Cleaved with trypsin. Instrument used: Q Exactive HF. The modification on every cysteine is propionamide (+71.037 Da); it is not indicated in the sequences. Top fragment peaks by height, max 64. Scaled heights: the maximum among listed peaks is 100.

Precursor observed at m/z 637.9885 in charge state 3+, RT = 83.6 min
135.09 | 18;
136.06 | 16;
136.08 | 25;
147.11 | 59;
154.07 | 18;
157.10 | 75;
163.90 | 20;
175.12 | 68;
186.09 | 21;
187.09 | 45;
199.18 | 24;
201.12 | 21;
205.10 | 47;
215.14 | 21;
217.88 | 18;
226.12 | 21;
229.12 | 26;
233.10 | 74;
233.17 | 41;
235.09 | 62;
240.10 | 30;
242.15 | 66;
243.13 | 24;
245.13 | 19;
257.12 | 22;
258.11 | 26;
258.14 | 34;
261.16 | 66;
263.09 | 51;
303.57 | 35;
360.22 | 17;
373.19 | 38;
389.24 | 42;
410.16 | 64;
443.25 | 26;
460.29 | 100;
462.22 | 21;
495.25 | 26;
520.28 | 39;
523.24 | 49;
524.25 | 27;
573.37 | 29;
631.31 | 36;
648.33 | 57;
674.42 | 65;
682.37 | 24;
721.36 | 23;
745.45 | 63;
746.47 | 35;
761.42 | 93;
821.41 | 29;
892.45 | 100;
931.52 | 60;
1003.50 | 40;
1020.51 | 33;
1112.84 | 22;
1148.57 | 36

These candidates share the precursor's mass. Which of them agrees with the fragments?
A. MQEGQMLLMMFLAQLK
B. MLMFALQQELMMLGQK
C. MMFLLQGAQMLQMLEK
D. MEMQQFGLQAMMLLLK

C - MMFLLQGAQMLQMLEK. The b and y ions that match come to 2 for A, 3 for B, 12 for C and 1 for D.

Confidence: 0.99
Labelled peaks:
y1	147.11
a2	235.09
internal QGA	257.12
y2-H2O	258.14
b2	263.09
internal QML	373.19
y3	389.24
b3	410.16
a4	495.25
y4	520.28
b4	523.24
y5-NH3	631.31
y5	648.33
y6	761.42
b7	821.41
b8	892.45
y8-NH3	1003.50
b9	1020.51
y10	1148.57
Looks chimeric with: TMVEFLEQGEATLSVVR (3+), giving y1 175.12, b2 233.10, y4 460.29, y5 573.37, y6 674.42, b6 721.36, y7 745.45, y9 931.52